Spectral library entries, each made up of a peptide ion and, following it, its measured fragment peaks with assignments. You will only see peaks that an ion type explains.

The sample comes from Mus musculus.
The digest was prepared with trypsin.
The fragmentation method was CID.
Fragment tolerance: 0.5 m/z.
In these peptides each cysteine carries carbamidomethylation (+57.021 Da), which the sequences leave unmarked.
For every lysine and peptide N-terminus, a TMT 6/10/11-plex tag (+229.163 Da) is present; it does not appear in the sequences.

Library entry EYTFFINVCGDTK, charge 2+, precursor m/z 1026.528
m/z 359.18: 17 = b1,
m/z 376.25: 19 = y1,
m/z 477.41: 100 = y2,
m/z 494.37: 13 = a2,
m/z 522.22: 21 = b2,
m/z 592.54: 13 = y3,
m/z 595.43: 15 = a3,
m/z 623.48: 37 = b3,
m/z 649.39: 23 = y4,
m/z 770.45: 44 = b4,
m/z 809.40: 82 = y5,
m/z 908.62: 44 = y6,
m/z 917.57: 100 = b5,
m/z 918.71: 21 = b5 M+1,
m/z 1012.58: 21 = b6-H2O,
m/z 1017.74: 53 = p-H2O^2+,
m/z 1030.63: 25 = b6,
m/z 1117.58: 13 = y8-H2O,
m/z 1135.76: 44 = y8,
m/z 1136.59: 14 = y8 M+1,
m/z 1144.67: 51 = b7,
m/z 1145.65: 18 = b7 M+1,
m/z 1243.85: 52 = b8,
m/z 1282.75: 51 = y9,
m/z 1386.82: 49 = b9-NH3,
m/z 1403.81: 27 = b9,
m/z 1429.88: 29 = y10,
m/z 1530.94: 29 = y11,
m/z 1558.83: 15 = b11-NH3,
m/z 1575.79: 93 = b11,
m/z 1576.82: 18 = b11 M+1,
m/z 1694.00: 32 = y12
ID confidence: confident

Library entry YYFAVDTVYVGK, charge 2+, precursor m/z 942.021
m/z 365.23: 8 = a1,
m/z 376.30: 9 = y1,
m/z 393.25: 15 = b1,
m/z 433.35: 44 = y2,
m/z 528.34: 12 = a2,
m/z 532.44: 26 = y3,
m/z 556.29: 35 = b2,
m/z 675.54: 10 = a3,
m/z 695.50: 55 = y4,
m/z 696.62: 8 = y4 M+1,
m/z 703.49: 28 = b3,
m/z 774.46: 47 = b4,
m/z 775.34: 6 = b4 M+1,
m/z 794.62: 21 = y5,
m/z 873.38: 68 = b5,
m/z 874.33: 9 = b5 M+1,
m/z 877.69: 8 = y6-H2O,
m/z 895.63: 92 = y6,
m/z 896.68: 24 = y6 M+1,
m/z 933.01: 16 = p-H2O^2+,
m/z 988.58: 100 = b6,
m/z 989.53: 9 = b6 M+1,
m/z 992.66: 5 = y7-H2O,
m/z 1010.65: 62 = y7,
m/z 1011.65: 6 = y7 M+1,
m/z 1071.67: 9 = b7-H2O,
m/z 1089.64: 23 = b7,
m/z 1091.78: 5 = y8-H2O,
m/z 1109.71: 45 = y8,
m/z 1170.76: 35 = b8-H2O,
m/z 1180.77: 38 = y9,
m/z 1188.71: 38 = b8,
m/z 1189.73: 8 = b8 M+1,
m/z 1323.85: 5 = a9,
m/z 1327.90: 36 = y10,
m/z 1328.97: 10 = y10 M+1,
m/z 1351.86: 31 = b9,
m/z 1352.83: 8 = b9 M+1,
m/z 1450.84: 19 = b10,
m/z 1490.92: 36 = y11,
m/z 1507.81: 6 = b11
ID confidence: confident

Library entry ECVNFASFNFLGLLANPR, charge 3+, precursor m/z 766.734
m/z 272.03: 13 = y2,
m/z 369.23: 7 = y3-NH3,
m/z 386.29: 37 = y3,
m/z 457.30: 13 = y4,
m/z 570.39: 19 = y5,
m/z 618.28: 4 = b3,
m/z 723.41: 28 = b10^2+ or y7-NH3,
m/z 732.64: 12 = b4,
m/z 740.48: 16 = y7,
m/z 779.81: 11 = b11^2+,
m/z 808.31: 31 = b12^2+,
m/z 853.48: 10 = y8,
m/z 865.06: 37 = b13^2+,
m/z 879.41: 9 = b5,
m/z 921.53: 76 = b14^2+,
m/z 948.11: 9 = b15-H2O^2+,
m/z 950.47: 6 = b6,
m/z 957.07: 100 = b15^2+,
m/z 1005.45: 10 = b16-H2O^2+ or b16-NH3^2+,
m/z 1014.27: 31 = b16^2+,
m/z 1037.66: 10 = b7,
m/z 1419.77: 4 = y13
ID confidence: confident

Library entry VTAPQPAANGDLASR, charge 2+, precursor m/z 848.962
m/z 301.27: 7 = a1,
m/z 329.23: 19 = b1,
m/z 412.35: 4 = b2-H2O,
m/z 430.31: 15 = b2,
m/z 446.32: 34 = y4,
m/z 447.28: 3 = y4 M+1,
m/z 473.52: 5 = a3,
m/z 483.29: 8 = b3-H2O,
m/z 501.39: 27 = b3,
m/z 598.55: 9 = b4,
m/z 726.57: 27 = b5,
m/z 732.53: 8 = y7,
m/z 795.56: 4 = a6,
m/z 840.35: 43 = p-H2O^2+,
m/z 894.55: 12 = b7,
m/z 937.64: 3 = a8,
m/z 954.61: 4 = y10-NH3,
m/z 965.59: 3 = b8,
m/z 971.59: 37 = y10,
m/z 972.47: 4 = y10 M+1,
m/z 1079.74: 7 = b9,
m/z 1118.75: 2 = b10-H2O,
m/z 1196.69: 100 = y12,
m/z 1197.75: 10 = y12 M+1,
m/z 1251.78: 44 = b11,
m/z 1252.92: 2 = b11 M+1,
m/z 1267.77: 22 = y13,
m/z 1350.87: 2 = y14-H2O,
m/z 1364.92: 5 = b12,
m/z 1368.79: 54 = y14
ID confidence: confident

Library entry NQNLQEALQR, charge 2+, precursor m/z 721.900
m/z 316.30: 5 = a1,
m/z 344.31: 4 = b1,
m/z 470.32: 6 = y4-NH3,
m/z 472.27: 6 = b2,
m/z 487.38: 21 = y4,
m/z 616.54: 10 = y5,
m/z 713.35: 100 = p-H2O^2+,
m/z 827.54: 18 = b5,
m/z 857.56: 6 = y7,
m/z 928.58: 6 = a6,
m/z 954.64: 4 = y8-NH3,
m/z 956.58: 33 = b6,
m/z 971.61: 14 = y8,
m/z 1027.67: 20 = b7,
m/z 1028.66: 5 = b7 M+1,
m/z 1099.60: 15 = y9,
m/z 1140.70: 19 = b8,
m/z 1268.73: 19 = b9
ID confidence: confident